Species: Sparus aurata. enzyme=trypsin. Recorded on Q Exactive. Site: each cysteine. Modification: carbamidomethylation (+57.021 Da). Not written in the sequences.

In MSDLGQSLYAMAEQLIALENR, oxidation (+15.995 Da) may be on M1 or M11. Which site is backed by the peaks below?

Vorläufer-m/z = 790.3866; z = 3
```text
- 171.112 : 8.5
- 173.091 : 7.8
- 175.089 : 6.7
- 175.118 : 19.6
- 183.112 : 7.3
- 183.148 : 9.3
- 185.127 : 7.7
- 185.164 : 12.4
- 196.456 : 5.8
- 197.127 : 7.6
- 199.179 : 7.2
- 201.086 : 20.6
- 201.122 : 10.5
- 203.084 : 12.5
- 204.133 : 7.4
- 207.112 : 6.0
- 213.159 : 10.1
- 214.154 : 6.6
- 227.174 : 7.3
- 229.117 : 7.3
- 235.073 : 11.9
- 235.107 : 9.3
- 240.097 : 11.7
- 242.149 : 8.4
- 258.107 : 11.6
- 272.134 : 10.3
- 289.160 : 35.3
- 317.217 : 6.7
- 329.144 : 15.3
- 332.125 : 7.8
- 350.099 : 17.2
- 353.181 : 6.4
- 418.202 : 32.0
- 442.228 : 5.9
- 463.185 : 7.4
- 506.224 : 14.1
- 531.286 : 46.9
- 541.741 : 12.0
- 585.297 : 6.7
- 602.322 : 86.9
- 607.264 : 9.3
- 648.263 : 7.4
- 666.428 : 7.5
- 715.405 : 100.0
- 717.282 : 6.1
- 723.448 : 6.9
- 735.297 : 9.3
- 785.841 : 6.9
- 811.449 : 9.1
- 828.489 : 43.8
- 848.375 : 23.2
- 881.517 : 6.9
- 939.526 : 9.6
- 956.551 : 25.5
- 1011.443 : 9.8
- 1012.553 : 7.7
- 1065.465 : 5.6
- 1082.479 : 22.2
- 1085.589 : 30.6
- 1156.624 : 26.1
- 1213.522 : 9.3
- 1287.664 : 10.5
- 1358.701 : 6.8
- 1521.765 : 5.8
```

It is on M1, making the peptide M[Oxidation]SDLGQSLYAMAEQLIALENR. Localization to M1 is in line with b3+ at 350.099, b8+ at 848.375 and b10+ at 1082.479; localization to M11 is not.

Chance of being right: 0.99
Fragment matches: [(175.118, "y1+"), (289.160, "y2+"), (418.202, "y3+"), (531.286, "y4+"), (602.322, "y5+"), (715.405, "y6+"), (828.489, "y7+"), (956.551, "y8+"), (1085.589, "y9+"), (1156.624, "y10+"), (1287.664, "y11+"), (1358.701, "y12+"), (1521.765, "y13+"), (235.073, "b2+"), (350.099, "b3+"), (463.185, "b4+"), (648.263, "b6+"), (735.297, "b7+"), (848.375, "b8+"), (1011.443, "b9+"), (1082.479, "b10+"), (1213.522, "b11+"), (272.134, "y2-NH3+"), (585.297, "y5-NH3+"), (939.526, "y8-NH3+"), (717.282, "b7-H2O+"), (171.112, "int. LG"), (173.091, "int. AE-CO"), (175.089, "int. AM-CO"), (183.112, "int. SL-H2O"), (185.127, "int. IA"), (199.179, "int. LI-CO"), (201.086, "int. AE"), (201.122, "int. SL"), (203.084, "int. AM"), (207.112, "int. YA-CO"), (214.154, "int. QL-CO"), (227.174, "int. LI"), (229.117, "int. DL"), (235.107, "int. YA"), (240.097, "int. EQ-H2O"), (242.149, "int. QL"), (258.107, "int. EQ"), (329.144, "int. AEQ"), (332.125, "int. MAE"), (442.228, "int. AEQL")]